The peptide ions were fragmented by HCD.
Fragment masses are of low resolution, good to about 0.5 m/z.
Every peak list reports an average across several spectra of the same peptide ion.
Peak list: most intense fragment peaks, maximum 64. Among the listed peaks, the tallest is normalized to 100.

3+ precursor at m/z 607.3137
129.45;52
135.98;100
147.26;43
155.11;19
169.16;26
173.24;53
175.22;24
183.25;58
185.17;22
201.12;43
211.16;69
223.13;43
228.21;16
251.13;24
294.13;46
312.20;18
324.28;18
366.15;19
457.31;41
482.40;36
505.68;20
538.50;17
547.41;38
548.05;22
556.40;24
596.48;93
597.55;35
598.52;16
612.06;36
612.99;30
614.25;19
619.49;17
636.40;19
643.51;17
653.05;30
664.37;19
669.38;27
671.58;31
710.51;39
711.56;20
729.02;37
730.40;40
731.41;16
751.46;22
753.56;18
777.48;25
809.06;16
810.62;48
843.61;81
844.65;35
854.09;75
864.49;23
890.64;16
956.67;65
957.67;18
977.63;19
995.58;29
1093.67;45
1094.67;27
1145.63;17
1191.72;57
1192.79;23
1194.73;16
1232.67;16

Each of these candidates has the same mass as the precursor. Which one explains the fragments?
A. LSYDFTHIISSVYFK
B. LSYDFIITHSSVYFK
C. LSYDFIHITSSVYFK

It is A, LSYDFTHIISSVYFK. Matched b and y ions by option: 20 for A, 14 for B and 14 for C.

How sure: confident
Fragment ions:
m/z 135.98: Y immonium
m/z 147.26: y1
m/z 173.24: a2
m/z 201.12: b2
m/z 294.13: y2
m/z 457.31: y3
m/z 538.50: y9-H2O(2+) or y4-H2O
m/z 547.41: y9(2+)
m/z 556.40: y4
m/z 643.51: y5
m/z 671.58: y11(2+)
m/z 729.02: y12(2+)
m/z 730.40: y6
m/z 731.41: y6 M+1
m/z 810.62: y13(2+)
m/z 843.61: y7
m/z 844.65: y7 M+1
m/z 854.09: y14(2+)
m/z 864.49: b7
m/z 956.67: y8
m/z 957.67: y8 M+1
m/z 977.63: b8
m/z 1093.67: y9
m/z 1094.67: y9 M+1
m/z 1194.73: y10